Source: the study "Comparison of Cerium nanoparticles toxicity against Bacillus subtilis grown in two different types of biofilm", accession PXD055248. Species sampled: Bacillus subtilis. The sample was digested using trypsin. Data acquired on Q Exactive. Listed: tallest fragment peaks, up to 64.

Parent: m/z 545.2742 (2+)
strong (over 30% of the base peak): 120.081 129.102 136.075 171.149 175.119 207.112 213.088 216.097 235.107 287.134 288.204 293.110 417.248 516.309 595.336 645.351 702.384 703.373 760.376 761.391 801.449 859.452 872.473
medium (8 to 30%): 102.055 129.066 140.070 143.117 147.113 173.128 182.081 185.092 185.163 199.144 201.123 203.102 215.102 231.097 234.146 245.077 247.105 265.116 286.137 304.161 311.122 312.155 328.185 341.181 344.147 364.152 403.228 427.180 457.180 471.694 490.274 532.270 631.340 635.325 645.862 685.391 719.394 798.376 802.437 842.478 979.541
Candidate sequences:
  ETVDEVIER - 0.99
Chemical formula: C45H76N12O19
Bond coverage: 7 of 8
Termini: one end was not made by the enzyme
Ion assignments:
| m/z | ion |
|---|---|
| 760.376 | y6 |
| 287.134 | y2-NH3 |
| 516.309 | y4 |
| 645.351 | y5 |
| 175.119 | y1 |
| 859.452 | y7 |
| 417.248 | y3 |
| 213.088 | b2-H2O |
| 231.097 | b2 |
| 203.102 | a2 |
| 102.055 | a1 |
| 427.180 | b4-H2O |
| 304.161 | y2 |
| 344.147 | VDE internal |
| 312.155 | b3-H2O |